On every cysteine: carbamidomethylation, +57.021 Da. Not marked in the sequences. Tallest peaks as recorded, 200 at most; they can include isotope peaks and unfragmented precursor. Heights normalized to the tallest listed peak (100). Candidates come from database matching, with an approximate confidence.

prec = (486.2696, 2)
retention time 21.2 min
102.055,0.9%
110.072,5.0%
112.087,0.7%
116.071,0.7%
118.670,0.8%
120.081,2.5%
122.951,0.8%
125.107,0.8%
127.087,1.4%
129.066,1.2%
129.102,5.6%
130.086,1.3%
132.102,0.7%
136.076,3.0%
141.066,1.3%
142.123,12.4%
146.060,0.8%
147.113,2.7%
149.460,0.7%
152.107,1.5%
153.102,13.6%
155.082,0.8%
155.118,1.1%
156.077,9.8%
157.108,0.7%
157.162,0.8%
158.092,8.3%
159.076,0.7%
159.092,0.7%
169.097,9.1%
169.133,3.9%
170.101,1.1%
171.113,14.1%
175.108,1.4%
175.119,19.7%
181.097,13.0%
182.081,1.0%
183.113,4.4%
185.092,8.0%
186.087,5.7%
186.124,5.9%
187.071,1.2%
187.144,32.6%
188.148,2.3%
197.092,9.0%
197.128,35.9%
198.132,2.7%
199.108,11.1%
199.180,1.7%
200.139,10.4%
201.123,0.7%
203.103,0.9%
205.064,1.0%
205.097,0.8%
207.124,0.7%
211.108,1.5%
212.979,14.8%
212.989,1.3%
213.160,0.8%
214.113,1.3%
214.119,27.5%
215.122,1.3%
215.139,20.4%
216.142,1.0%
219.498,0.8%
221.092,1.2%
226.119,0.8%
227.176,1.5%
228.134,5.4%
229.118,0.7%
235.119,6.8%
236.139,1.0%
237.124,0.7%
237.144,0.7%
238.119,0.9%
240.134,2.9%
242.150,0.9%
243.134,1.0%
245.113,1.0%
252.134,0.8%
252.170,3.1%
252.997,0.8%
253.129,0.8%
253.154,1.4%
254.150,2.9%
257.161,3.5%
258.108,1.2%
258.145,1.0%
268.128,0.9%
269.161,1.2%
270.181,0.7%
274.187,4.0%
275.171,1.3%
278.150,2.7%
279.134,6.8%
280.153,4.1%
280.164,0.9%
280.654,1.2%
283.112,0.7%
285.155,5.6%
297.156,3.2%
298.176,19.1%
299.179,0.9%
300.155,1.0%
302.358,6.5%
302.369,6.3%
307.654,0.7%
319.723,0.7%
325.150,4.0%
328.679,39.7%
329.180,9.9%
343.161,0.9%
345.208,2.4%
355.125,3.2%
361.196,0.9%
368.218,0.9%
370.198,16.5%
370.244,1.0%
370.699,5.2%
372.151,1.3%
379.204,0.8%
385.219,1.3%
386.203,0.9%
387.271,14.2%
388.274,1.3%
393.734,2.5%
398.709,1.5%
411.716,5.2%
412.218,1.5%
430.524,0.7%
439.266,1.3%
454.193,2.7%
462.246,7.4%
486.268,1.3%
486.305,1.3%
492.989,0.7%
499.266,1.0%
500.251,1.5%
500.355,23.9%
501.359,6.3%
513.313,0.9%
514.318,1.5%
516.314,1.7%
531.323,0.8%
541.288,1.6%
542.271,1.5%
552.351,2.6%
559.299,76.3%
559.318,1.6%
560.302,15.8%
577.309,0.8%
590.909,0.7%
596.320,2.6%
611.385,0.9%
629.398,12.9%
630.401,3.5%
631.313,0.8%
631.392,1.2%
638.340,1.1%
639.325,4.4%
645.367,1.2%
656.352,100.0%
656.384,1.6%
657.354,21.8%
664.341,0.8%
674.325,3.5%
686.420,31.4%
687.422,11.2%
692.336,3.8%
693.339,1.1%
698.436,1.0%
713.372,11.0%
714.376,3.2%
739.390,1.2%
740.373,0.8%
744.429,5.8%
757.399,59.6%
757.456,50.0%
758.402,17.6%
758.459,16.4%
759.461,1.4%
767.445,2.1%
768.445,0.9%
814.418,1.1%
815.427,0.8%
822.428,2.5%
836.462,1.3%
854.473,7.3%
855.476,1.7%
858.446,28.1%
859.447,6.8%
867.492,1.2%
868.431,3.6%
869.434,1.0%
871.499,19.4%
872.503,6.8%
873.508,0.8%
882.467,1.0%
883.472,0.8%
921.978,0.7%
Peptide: ITTPPTWR - 99%
PTMs: none | Precursor mass error: +1.1 ppm | Share of listed intensity explained: 52% | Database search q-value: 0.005 | Taxon: Legionella pneumophila | Termini: one end was not made by the enzyme
Identified fragments: immonium R-NH3 at 112.087, y1-H2O at 157.108, y1-NH3 at 158.092, immonium W at 159.092, TP-CO internal at 171.113, TT-CO internal at 175.108, y1 at 175.119, TP-H2O internal at 181.097, TT-H2O internal at 185.092, a2 at 187.144, a2 isotope at 188.148, b2-H2O at 197.128, b2-H2O isotope at 198.132, TP internal at 199.108, TT internal at 203.103, b2 at 215.139, b2 isotope at 216.142, y4++ at 280.153, y4++ isotope at 280.654, b3-H2O at 298.176, b3-H2O isotope at 299.179, TTP internal at 300.155, y5++ at 328.679, y5++ isotope at 329.180, y2 at 361.196, y6-H2O++ at 370.198, y6-H2O++ isotope at 370.699, y6++ at 379.204, y3 at 462.246, precursor++ at 486.268, y4-H2O at 541.288, y4-NH3 at 542.271, y4 at 559.299, y4 isotope at 560.302, y5-H2O at 638.340, y5-NH3 at 639.325, y5 at 656.352, y5 isotope at 657.354, y6-H2O at 739.390, y6-NH3 at 740.373, y6 at 757.399, y6 isotope at 758.402, y7 at 858.446, y7 isotope at 859.447

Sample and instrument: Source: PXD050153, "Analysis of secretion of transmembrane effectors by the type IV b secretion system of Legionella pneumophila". In terms of species, the sample is from Legionella pneumophila. enzyme=trypsin. The spectra come from Q Exactive, and fragmentation was by HCD.